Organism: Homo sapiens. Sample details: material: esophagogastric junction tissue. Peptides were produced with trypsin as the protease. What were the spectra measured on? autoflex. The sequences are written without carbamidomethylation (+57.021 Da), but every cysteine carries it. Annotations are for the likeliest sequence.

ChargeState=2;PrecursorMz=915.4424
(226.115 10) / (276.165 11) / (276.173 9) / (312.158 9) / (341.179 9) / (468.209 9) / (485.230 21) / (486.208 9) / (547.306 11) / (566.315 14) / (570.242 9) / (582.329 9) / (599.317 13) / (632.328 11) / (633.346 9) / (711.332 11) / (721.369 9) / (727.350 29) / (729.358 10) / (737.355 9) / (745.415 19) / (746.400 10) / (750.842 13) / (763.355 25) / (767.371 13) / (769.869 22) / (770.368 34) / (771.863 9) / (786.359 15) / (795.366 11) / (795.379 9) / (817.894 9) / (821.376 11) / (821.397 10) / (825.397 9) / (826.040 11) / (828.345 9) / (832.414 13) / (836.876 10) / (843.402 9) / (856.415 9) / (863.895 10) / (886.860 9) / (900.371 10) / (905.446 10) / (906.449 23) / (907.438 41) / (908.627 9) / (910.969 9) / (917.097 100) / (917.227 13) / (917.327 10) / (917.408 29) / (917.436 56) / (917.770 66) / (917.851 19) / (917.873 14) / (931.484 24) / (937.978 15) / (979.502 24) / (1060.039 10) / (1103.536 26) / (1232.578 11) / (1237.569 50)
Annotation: 276.165 (y2); 468.209 (b4-NH3); 485.230 (b4); 632.328 (y5); 727.350 (b6); 745.415 (y6); 786.359 (y14-NH3++); 906.449 (precursor-H2O++); 931.484 (y8); 1103.536 (y10); 1232.578 (y11)
Peptide candidates:
- QINELEN(+0.98)GGEILNETR | 0.60
Observed mass: 1828.870 Da